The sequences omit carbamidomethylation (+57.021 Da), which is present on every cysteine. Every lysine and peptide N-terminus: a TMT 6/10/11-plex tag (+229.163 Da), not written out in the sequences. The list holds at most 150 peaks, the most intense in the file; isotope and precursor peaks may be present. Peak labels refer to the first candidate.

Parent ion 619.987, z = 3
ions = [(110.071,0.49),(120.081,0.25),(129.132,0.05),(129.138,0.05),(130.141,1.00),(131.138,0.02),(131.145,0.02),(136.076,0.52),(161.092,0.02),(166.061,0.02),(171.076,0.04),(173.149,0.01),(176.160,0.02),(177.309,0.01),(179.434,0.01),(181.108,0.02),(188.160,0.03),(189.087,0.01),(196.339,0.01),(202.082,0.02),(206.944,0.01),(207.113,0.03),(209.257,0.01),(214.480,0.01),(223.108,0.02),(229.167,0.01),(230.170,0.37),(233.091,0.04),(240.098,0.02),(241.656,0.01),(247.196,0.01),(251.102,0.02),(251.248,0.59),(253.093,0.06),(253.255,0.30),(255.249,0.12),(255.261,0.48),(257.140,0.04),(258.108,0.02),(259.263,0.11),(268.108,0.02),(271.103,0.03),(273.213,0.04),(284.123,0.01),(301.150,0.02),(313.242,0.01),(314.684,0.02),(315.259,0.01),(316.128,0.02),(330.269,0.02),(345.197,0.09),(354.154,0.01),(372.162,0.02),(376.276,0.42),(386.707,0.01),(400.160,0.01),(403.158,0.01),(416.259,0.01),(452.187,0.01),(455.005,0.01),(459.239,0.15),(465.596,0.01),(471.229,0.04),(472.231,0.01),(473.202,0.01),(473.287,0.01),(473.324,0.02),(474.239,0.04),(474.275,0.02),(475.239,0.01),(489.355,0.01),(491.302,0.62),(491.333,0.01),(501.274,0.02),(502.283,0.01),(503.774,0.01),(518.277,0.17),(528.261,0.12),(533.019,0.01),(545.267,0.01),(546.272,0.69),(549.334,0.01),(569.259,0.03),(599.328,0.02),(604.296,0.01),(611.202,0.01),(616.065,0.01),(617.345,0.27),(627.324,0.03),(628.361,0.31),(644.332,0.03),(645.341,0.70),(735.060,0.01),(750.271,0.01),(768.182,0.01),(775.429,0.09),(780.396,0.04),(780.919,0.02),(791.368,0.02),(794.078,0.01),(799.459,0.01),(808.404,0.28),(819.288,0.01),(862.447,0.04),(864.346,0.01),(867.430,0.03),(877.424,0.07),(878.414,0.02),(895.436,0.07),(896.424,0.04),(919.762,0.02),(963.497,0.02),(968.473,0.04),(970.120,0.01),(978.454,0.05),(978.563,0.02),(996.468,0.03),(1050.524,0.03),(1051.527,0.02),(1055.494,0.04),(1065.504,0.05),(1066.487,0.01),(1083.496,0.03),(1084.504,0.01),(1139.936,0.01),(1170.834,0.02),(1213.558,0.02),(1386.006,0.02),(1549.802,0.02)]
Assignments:
- 110.071: imm(H)
- 120.081: imm(F)
- 129.132: reporter ion
- 129.138: reporter ion
- 130.141: reporter ion
- 131.138: reporter ion
- 131.145: reporter ion
- 136.076: imm(Y)
- 161.092: internal ST-CO
- 171.076: internal ST-H2O
- 189.087: internal ST
- 202.082: internal NS
- 223.108: internal YS-CO
- 230.170: cleaved tag
- 233.091: internal YS-H2O
- 251.102: internal YS
- 253.093: internal HD
- 301.150: internal NSV
- 314.684: y3++
- 345.197: b1
- 376.276: y1
- 400.160: internal FHD
- 459.239: b2
- 473.287: y2-H2O
- 474.275: y2-NH3
- 491.302: y2
- 518.277: a3
- 528.261: b3-H2O
- 546.272: b3
- 617.345: a4
- 627.324: b4-H2O
- 628.361: y3
- 645.341: b4
- 775.429: y4
- 791.368: b5-NH3
- 808.404: b5
- 877.424: b6-H2O
- 878.414: b6-NH3
- 895.436: b6
- 963.497: y6
- 1065.504: b8-H2O
- 1066.487: b8-NH3
- 1213.558: b9-NH3
Leading candidate: DNSVYSTSFHDK, confident, 99%
Modifications: only the fixed ones
Chemical formula: C76[13C]8H126N18[15N]2O27
Calculated mass: 1856.9310 Da
Intensity explained: 70%
Neutral mass: 1856.939 Da
Stretches of unproven order: T7-S8

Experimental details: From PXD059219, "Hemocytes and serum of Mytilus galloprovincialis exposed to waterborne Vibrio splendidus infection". The sample was sourced from Mytilus galloprovincialis. Protease for the digest: trypsin. These spectra were measured on LTQ Orbitrap Elite.